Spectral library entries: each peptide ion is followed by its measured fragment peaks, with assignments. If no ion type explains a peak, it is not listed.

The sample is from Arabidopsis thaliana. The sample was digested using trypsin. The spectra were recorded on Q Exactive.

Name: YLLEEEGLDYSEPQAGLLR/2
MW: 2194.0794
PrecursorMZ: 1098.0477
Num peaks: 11
458.307 9 y4
519.272 6 b4
754.460 62 y7
883.501 12 y8
970.533 25 y9
1133.583 30 y10
1248.623 64 y11
1294.601 15 b11-H2O
1418.725 100 y13
1547.783 26 y14
1676.834 35 y15
ID confidence: firm, 99%

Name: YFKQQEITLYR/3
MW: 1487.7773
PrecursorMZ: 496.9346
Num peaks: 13
451.273 24 y3
552.314 100 y4
567.299 9 b4
581.318 14 y9-NH3²⁺
589.828 18 y9²⁺
665.398 40 y5
695.346 8 b5
794.441 24 y6
824.396 14 b6
904.483 13 y7-H2O
922.497 26 y7
1033.539 16 y8-NH3
1050.556 34 y8
ID confidence: firm, 99%

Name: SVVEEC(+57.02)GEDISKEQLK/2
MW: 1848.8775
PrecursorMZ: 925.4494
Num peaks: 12
415.227 19 b4
517.297 20 y4
718.347 27 y12²⁺
732.427 23 y6
782.862 20 y13²⁺
832.401 54 y14²⁺
845.507 25 y7
960.541 17 y8
1146.598 64 y10
1306.638 74 y11
1435.672 52 y12
1564.727 100 y13
ID confidence: firm, 99%